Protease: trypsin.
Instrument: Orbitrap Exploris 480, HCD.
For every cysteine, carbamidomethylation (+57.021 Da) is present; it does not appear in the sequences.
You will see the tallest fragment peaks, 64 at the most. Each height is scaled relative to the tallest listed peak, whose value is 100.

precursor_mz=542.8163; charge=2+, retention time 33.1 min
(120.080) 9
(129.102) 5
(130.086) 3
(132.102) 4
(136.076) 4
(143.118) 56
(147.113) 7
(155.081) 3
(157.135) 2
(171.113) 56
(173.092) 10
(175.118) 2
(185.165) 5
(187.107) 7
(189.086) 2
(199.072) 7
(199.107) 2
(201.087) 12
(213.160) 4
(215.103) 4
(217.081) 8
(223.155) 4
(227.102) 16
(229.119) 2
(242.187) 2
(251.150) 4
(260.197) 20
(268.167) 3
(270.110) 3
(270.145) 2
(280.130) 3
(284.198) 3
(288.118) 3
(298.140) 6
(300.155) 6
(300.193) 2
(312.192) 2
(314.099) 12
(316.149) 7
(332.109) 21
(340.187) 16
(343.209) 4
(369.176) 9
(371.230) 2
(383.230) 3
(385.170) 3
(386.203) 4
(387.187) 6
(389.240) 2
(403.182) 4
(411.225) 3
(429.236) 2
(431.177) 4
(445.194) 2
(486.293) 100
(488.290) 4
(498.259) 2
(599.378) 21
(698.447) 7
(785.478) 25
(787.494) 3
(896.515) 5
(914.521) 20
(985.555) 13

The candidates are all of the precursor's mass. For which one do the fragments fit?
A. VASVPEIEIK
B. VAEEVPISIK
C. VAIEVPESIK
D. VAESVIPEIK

D; VAESVIPEIK. The b and y ion matches total 6 for A, 7 for B, 6 for C and 13 for D.

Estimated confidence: confident
Annotation:
y1+	147.113
y2+	260.197
y3+	389.240
y4+	486.293
y5+	599.378
y5++	300.193
y6+	698.447
y7+	785.478
y8+	914.521
y9+	985.555
b2+	171.113
b3+	300.155
b4+	387.187
y1-H2O+	129.102
y1-NH3+	130.086
y2-H2O+	242.187
y3-H2O+	371.230
y8-H2O+	896.515
b4-H2O+	369.176
a2+	143.118
int. AE-CO	173.092
int. VI-CO	185.165
int. SV	187.107
int. ES-CO	189.086
int. ES-H2O	199.072
int. PE-CO	199.107
int. AE	201.087
int. VI	213.160
int. ES	217.081
int. PE	227.102
int. AES-H2O	270.110
int. AES	288.118
int. ESV-H2O	298.140
int. ESV	316.149
int. IPE	340.187
int. ESVI	429.236